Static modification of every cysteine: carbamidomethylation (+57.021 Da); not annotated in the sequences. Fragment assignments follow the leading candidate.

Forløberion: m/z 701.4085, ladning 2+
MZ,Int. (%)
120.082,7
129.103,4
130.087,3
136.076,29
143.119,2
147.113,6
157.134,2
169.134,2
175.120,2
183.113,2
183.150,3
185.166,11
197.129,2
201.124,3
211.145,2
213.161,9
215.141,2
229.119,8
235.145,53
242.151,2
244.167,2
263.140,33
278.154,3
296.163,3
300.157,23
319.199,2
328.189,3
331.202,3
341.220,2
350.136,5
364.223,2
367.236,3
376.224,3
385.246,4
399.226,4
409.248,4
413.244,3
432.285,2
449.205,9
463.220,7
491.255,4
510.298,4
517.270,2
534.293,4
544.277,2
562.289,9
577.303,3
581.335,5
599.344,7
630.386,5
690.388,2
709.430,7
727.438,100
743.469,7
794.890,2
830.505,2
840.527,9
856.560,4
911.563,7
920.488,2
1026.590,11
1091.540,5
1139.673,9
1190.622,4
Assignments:
147.11: y1
319.20: y3
432.29: y4
630.39: y6
727.44: y7
364.22: y7^2
840.53: y8
911.56: y9
1026.59: y10
1139.67: y11
263.14: b2
376.22: b3
491.26: b4
562.29: b5
129.10: y1-H2O
130.09: y1-NH3
201.12: y2-NH3
709.43: y7-H2O
544.28: b5-H2O
235.15: a2
534.29: a5
183.15: internal-IP-CO
185.17: internal-VI-CO
197.13: internal-TL-H2O
211.15: internal-IP
213.16: internal-VI
215.14: internal-TL
229.12: internal-IN(deam)
296.16: internal-PPT
300.16: internal-IN(deam)A
328.19: internal-VIN(deam)
399.23: internal-VIN(deam)A
409.25: internal-IPPT
413.24: internal-IN(deam)AI
510.30: internal-PPTLT
581.34: internal-PPTLTA
136.08: Y immonium
Putative peptide: YVIN(deam)AIPPTLTAK [almost certain, 99%]
Chemical formula: C66H108N14O19
Precursor error: +7.8 ppm
Matched intensity: 80%
Bond coverage: 9 of 12
Protein match: Amine oxidase [flavin-containing] A (MAOA, P21397)

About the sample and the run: Organism: Homo sapiens. Sample details: method: Q Exactive, LC-MS/MS. Digestion was done with trypsin. How were the ions fragmented? By HCD.